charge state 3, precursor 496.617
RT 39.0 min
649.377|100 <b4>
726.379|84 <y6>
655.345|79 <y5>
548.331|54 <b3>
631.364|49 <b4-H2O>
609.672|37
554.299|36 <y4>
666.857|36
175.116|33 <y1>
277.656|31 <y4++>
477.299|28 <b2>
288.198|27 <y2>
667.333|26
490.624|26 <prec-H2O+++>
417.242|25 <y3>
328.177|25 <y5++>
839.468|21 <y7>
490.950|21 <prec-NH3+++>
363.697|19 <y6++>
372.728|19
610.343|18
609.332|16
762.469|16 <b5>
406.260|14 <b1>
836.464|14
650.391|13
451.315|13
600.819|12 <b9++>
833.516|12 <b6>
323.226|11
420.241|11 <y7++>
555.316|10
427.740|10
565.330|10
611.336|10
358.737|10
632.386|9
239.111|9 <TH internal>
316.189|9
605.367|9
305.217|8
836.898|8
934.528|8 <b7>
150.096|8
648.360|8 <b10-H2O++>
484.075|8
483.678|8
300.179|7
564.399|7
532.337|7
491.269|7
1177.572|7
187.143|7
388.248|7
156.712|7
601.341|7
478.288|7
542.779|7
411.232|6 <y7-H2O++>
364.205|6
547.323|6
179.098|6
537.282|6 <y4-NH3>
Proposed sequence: [+304.2071]-TAATLATHELR - firm, 99%
PTMs: a TMTpro tag on the N-terminus; Molecular formula: C58[13C]7H111N17[15N]2O20; Theoretical neutral mass: 1486.8428 Da; Matched intensity: 65%; Protein: Leucine-rich repeat-containing protein 47 (LRRC47, Q8N1G4); Protein positions: 371-381; Species: Homo sapiens; Stretches of unproven order: none

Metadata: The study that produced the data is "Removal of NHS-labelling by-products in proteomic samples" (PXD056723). Species listed for the study: Homo sapiens and Bos taurus. Recorded for this sample: strain: Expi293; material: cell line tryptic peptides; treatment: Tris quench. Proteolytic enzyme: trypsin. Spectra from Orbitrap Ascend, fragmentation method HCD.